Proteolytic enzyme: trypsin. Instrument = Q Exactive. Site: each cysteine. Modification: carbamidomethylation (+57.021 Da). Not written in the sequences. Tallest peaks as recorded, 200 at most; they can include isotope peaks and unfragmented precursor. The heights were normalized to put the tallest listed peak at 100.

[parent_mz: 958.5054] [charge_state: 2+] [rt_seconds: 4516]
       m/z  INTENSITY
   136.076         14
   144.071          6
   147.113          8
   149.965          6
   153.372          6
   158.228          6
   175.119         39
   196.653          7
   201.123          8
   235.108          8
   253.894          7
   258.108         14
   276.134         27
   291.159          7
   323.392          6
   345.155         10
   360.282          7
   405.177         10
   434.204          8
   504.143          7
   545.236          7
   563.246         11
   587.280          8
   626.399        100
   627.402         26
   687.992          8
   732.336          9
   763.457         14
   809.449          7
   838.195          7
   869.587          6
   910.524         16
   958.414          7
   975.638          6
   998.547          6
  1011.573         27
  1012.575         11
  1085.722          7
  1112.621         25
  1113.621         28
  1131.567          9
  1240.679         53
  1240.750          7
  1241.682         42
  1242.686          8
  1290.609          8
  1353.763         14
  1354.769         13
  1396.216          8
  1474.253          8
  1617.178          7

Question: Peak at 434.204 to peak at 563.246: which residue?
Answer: They sit 129.042 apart, and that matches glutamate (E) (residue mass 129.043).

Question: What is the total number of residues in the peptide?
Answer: 16 residues long.

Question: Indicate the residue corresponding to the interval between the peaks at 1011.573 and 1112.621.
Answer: Here the gap is 101.048, a match for threonine (T) with its residue mass of 101.048.

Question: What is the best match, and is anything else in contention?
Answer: ASFQEIQTTFHPQILR
Match confidence: 99%

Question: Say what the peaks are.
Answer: 175.119: y1+, 235.108: internal SF, 258.108: internal QE, 276.134: internal FQ, 405.177: internal FQE, 434.204: b4+, 545.236: b5-H2O+, 563.246: b5+, 626.399: y5+, 627.402: y5+ 13C, 763.457: y6+, 910.524: y7+, 1011.573: y8+, 1012.575: y8+ 13C, 1112.621: y9+, 1113.621: y9+ 13C, 1240.679: y10+, 1241.682: y10+ 13C, 1242.686: y10+ 13C2, 1290.609: b11+, 1353.763: y11+, 1354.769: y11+ 13C

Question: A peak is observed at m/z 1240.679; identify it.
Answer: m/z 1240.679 = y10+; the last 10 residues (QTTFHPQILR), charge 1+.

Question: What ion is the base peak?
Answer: mz=626.399; ion=y5+; description=the last 5 residues (PQILR), charge 1+

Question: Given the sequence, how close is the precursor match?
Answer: Calc. m/z 958.5049, error +0.5 ppm.